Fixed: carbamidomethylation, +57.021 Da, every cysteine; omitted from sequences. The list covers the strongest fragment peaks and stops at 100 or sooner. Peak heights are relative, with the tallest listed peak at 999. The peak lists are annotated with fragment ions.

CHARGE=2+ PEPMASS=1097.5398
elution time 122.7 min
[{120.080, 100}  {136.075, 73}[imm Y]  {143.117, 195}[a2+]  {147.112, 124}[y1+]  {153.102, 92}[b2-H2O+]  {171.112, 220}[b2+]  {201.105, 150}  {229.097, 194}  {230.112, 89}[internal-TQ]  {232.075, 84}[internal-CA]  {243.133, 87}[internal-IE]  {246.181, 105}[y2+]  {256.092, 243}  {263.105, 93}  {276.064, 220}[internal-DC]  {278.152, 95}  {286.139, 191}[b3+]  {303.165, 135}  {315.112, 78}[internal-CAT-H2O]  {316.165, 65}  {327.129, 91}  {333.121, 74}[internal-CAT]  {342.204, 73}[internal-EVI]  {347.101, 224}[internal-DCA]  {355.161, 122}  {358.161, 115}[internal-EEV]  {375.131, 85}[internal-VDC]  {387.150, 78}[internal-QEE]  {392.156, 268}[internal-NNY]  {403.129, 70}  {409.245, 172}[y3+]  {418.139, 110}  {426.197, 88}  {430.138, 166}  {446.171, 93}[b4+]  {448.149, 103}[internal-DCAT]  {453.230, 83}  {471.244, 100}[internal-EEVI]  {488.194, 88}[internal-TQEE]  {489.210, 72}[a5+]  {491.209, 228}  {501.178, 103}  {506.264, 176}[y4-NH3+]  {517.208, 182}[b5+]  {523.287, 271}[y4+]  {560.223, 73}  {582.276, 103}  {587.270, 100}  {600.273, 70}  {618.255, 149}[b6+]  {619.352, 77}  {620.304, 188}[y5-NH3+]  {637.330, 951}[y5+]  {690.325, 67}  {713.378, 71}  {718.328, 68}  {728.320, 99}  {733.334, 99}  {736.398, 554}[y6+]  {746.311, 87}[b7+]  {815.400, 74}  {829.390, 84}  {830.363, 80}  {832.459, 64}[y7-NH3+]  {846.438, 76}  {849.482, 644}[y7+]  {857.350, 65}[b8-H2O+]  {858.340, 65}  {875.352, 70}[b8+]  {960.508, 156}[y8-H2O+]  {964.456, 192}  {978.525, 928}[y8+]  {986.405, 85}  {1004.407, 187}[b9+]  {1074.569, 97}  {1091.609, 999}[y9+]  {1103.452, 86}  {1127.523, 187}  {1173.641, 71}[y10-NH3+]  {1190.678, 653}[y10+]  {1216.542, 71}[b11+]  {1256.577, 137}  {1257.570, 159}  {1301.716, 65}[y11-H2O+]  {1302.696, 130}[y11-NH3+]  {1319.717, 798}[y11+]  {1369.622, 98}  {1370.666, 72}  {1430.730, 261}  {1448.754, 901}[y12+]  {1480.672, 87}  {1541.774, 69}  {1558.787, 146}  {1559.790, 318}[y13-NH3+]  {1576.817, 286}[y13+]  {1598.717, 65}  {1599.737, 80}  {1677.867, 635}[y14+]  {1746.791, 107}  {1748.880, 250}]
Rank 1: AVDCATQEEVIELVNNYVK
Confidence: 0.99
Mods: only the fixed ones
Formula: C94H152N24O34S
Theoretical neutral mass: 2193.0623 Da
Error: +1.2 ppm
Backbone bonds with an ion: 17 of 18
Neutral mass: 2193.065 Da
Likely interfering peptide: AFPMFDNIEYTEDIEVMK (2+), giving 278.152 (y2+), 316.165 (b3+), 1127.523 (y9+), 1256.577 (y10+), 1598.717 (y13+)

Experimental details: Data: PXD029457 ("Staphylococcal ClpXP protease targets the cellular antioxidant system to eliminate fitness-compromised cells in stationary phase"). Organism of origin: Staphylococcus aureus. The proteins underwent trypsin digestion. Mass spectrometer used: Orbitrap Fusion Lumos.